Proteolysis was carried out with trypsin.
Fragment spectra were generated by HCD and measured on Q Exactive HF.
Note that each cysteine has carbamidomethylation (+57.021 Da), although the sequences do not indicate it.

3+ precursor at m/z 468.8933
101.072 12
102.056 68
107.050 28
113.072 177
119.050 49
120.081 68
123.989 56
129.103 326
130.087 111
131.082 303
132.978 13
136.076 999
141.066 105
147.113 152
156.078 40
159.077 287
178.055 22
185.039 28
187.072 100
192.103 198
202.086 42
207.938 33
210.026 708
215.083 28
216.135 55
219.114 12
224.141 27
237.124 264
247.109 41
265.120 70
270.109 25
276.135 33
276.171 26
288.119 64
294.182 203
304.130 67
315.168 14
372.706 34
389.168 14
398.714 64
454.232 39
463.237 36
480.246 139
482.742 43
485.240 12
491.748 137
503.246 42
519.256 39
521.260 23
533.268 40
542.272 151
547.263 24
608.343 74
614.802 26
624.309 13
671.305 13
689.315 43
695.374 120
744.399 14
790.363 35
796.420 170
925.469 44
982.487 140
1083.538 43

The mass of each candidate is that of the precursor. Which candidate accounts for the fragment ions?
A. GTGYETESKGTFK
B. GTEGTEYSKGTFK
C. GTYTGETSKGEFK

GTYTGETSKGEFK (C). Matched b and y ion counts: 5 for A, 5 for B and 14 for C.

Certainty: high, 99%
Identified fragments: 147.113 -> y_1; 294.182 -> y_2; 480.246 -> y_4; 608.343 -> y_5; 695.374 -> y_6; 796.420 -> y_7; 398.714 -> y_7 2+; 925.469 -> y_8; 463.237 -> y_8 2+; 982.487 -> y_9; 491.748 -> y_9 2+; 1083.538 -> y_10; 542.272 -> y_10 2+; 159.077 -> b_2; 129.103 -> y_1-H2O; 130.087 -> y_1-NH3; 276.171 -> y_2-H2O; 454.232 -> y_8-H2O 2+; 482.742 -> y_9-H2O 2+; 533.268 -> y_10-H2O 2+; 614.802 -> y_11-H2O 2+; 141.066 -> b_2-H2O; 304.130 -> b_3-H2O; 131.082 -> a_2; 187.072 -> int. GE; 216.135 -> int. SK; 237.124 -> int. TY-CO; 247.109 -> int. TY-H2O; 265.120 -> int. TY; 270.109 -> int. TGE-H2O; 288.119 -> int. TGE; 315.168 -> int. KGE; 389.168 -> int. TGET; 102.056 -> immonium E; 120.081 -> immonium F; 136.076 -> immonium Y